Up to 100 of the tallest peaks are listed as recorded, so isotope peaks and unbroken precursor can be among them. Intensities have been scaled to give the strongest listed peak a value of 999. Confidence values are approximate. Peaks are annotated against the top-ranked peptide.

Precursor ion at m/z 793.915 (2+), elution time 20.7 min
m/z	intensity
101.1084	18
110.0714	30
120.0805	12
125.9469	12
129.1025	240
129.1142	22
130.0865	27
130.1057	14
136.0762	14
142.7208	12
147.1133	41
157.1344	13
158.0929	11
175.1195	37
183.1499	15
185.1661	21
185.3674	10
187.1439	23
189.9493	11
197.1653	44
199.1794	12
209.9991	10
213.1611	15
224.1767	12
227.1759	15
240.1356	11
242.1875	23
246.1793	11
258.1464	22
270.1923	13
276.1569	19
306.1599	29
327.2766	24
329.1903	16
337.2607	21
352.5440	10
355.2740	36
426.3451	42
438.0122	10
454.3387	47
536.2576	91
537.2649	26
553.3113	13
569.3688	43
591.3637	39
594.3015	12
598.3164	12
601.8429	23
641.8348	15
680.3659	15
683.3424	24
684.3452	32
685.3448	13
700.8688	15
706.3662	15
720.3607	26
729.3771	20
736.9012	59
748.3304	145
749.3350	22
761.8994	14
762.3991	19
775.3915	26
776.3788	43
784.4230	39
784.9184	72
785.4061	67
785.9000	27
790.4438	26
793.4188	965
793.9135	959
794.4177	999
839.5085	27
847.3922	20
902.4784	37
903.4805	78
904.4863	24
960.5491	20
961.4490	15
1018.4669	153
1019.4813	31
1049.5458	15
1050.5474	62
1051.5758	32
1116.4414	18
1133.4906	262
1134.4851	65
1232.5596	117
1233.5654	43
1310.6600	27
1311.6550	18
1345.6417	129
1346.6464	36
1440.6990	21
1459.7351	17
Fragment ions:
175.12 y1
306.16 y2
536.26 y4
748.33 y6
847.39 y7
961.45 y8
1018.47 y9
1133.49 y10
1232.56 y11
1345.64 y12
242.19 b2
355.27 b3
454.34 b4
569.37 b5
839.51 b8
1051.58 b10
158.09 y1-NH3
1440.70 y13-H2O
224.18 b2-H2O
337.26 b3-H2O
101.11 a1
327.28 a3
426.35 a4
784.92 precursor-H2O 2+
785.41 precursor-NH3 2+
793.91 precursor 2+
185.17 int(LV-CO)
199.18 int(IL-CO)
213.16 int(LV)
227.18 int(IL)
129.11 imm(R)
537.26 y4 isotope
749.34 y6 isotope
794.42 precursor 2+ isotope
1134.49 y10 isotope
1233.57 y11 isotope
1346.65 y12 isotope
Putative peptide: KILVN(deam)GNVPDTEMR, 99%
Mods: deamidation on N5 | Formula: C67H115N19O23S | Calculated mass: 1585.8134 Da | Explained intensity: 60% | Bond coverage: 10 of 13 | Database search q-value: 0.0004 | Protein: ABC transporter ATPase subunit (MMP0272, Q6M0J8) | Residues: 62-75

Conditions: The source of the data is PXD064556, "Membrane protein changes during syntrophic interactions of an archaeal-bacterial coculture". The study's record names Nitratidesulfovibrio vulgaris str. Hildenborough and Methanococcus maripaludis S2. Recorded for this sample: treatment: monoculture; material: whole cells; medium: CCMA medium, anaerobic, 37 °C; time: stationary phase. Digestion enzyme: trypsin. Measured on Orbitrap Exploris 480 (HCD).